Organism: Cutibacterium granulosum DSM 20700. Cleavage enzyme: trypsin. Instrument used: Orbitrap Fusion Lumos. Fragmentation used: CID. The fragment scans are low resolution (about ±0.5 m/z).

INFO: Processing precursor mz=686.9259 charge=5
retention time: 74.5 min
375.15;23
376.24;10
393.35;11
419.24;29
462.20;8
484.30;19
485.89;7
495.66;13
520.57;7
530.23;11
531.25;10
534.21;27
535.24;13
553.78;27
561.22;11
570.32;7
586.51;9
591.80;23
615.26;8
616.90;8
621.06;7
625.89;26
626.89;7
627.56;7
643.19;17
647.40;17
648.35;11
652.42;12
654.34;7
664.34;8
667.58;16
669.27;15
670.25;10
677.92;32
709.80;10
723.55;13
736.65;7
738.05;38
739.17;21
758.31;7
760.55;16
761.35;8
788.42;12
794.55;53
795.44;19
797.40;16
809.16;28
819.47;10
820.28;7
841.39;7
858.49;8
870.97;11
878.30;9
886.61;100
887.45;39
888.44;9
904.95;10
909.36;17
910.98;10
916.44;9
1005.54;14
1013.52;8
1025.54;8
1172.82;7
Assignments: 419.24 is y3 | 534.21 is y4 | 647.40 is y5 | 794.55 is y6 | 909.36 is y7 | 586.51 is y9 2+ | 738.05 is y20 3+ | 393.35 is b4 | 375.15 is b4-H2O | 462.20 is b5-H2O | 561.22 is b6-H2O | 910.98 is b18-H2O 2+ | 795.44 is y6 M+1
Proposed peptide: TGSFSVQYHPDAAAGPHDAVHLFDDFIDLMR via the M+1 peak
Reliability: moderate
Not ruled out: TGSFSVQ(+0.98)YHPDAAAGPHDAVHLFDDFIDLMR (very low)